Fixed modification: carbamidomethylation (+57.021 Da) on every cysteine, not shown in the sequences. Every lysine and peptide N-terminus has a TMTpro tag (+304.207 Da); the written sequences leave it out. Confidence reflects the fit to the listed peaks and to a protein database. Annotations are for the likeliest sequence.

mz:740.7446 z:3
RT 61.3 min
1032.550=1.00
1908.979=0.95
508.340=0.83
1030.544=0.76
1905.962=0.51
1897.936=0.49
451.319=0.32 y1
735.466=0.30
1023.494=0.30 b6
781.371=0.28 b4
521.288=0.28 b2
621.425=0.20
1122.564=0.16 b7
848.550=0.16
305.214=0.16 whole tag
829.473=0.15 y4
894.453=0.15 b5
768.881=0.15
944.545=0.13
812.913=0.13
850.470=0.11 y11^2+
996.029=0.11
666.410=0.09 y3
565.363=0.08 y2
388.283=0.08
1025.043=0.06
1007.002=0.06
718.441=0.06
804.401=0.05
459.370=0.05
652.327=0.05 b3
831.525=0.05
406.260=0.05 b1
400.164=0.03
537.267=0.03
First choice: TDMELEVLRYTNK
Probability correct: 99%
Elemental formula: C85[13C]14H164N20[15N]4O30S
Precursor error: +0.1 ppm
Bond coverage: 11 of 12
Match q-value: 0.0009
Source protein: Xaa-Pro dipeptidase (PEPD, P12955)
Residues: 188-200
Organism: Homo sapiens
Precursor neutral mass: 2219.212 Da
Residues the ladder does not order: L8-R9

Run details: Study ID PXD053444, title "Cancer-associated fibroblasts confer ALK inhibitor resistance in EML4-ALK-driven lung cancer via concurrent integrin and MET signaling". In terms of species, the sample is from Homo sapiens. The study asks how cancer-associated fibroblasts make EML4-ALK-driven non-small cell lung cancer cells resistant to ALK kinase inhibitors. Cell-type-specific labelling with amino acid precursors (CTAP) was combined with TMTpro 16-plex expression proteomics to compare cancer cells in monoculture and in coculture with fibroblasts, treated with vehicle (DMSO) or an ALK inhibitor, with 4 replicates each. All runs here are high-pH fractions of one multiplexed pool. The sample: run type: fraction series; extract: whole proteome (no phospho-enrichment); tmt channels: vehicle (DMSO) or ALK inhibitor (AL1), monoculture or coculture with fibroblasts, 4 replicates each; fraction: 16. The digestion used trypsin. Run on Q Exactive.